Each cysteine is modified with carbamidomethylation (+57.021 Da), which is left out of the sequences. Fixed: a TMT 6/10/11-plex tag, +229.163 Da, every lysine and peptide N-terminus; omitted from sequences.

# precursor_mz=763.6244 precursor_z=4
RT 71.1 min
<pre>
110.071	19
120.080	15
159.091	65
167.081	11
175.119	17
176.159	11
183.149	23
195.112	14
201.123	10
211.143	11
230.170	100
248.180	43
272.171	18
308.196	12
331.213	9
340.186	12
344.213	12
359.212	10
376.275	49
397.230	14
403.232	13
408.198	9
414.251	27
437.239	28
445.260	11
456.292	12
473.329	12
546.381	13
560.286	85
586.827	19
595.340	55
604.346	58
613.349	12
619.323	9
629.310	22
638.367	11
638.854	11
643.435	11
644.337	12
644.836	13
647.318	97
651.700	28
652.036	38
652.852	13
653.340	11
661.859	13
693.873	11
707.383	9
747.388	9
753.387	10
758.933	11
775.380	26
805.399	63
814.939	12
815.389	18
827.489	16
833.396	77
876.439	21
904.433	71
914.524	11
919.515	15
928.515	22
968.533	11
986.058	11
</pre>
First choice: NTDSWAPPLEIVNHRS(ph)PS(ph)REK
Estimated probability: 98%
Monoisotopic mass: 3050.4782 Da
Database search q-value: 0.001
Protein: Ribonuclease 3 (DROSHA, Q9NRR4)
Residues: 340-360
Precursor neutral mass: 3050.468 Da
Residues the ladder does not order: P7-S18, R19-E20
Fragment assignments:
110.071 → Imm-H
159.091 → Imm-W
230.170 → cleaved tag
308.196 → internal-PPL
331.213 → y3^2+
340.186 → internal-PLE
344.213 → b1
376.275 → y1
414.251 → y5-H3PO4^2+
437.239 → internal-PPLE
445.260 → b2
560.286 → b3
619.323 → a4
629.310 → b4-H2O
647.318 → b4
805.399 → a5
815.389 → b5-H2O
827.489 → y5-H3PO4
833.396 → b5
876.439 → a6
904.433 → b6

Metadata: Organism(s): Homo sapiens. For digestion, trypsin was used. Measured on Q Exactive.